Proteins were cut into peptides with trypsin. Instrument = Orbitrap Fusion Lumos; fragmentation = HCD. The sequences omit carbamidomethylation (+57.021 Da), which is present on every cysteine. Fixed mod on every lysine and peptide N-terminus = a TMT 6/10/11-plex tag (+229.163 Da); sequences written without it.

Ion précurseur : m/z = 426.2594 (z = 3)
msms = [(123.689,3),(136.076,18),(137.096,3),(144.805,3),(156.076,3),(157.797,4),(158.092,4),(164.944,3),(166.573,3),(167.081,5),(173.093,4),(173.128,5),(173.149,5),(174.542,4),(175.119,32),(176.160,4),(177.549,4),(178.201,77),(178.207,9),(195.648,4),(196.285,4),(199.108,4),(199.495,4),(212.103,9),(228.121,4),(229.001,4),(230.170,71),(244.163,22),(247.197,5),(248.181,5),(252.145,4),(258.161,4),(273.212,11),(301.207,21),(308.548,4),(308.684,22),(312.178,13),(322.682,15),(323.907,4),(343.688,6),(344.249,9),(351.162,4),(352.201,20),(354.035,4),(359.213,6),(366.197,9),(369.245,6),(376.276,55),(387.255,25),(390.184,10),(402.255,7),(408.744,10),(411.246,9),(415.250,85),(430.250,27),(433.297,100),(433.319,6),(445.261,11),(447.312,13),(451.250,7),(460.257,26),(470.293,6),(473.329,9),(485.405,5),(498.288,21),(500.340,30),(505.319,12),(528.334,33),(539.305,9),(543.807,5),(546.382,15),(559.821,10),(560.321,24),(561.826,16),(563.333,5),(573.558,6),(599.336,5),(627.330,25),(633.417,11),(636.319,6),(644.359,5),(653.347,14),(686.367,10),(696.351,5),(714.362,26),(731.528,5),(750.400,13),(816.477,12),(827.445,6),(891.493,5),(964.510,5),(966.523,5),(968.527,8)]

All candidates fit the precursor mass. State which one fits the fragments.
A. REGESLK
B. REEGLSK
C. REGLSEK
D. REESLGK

Pick D, REESLGK. Ion types: b and y; matched: 4 for A, 7 for B, 5 for C and 10 for D.

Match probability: 98%
Fragment annotation:
433.297	y2
230.170	intact tag
376.276	y1
714.362	b4-NH3
627.330	b3-NH3
498.288	b2-NH3
546.382	y3
322.682	b3^2
633.417	y4
366.197	b4^2
451.250	b6^2
827.445	b5-NH3
644.359	b3
891.493	y6
258.161	b2^2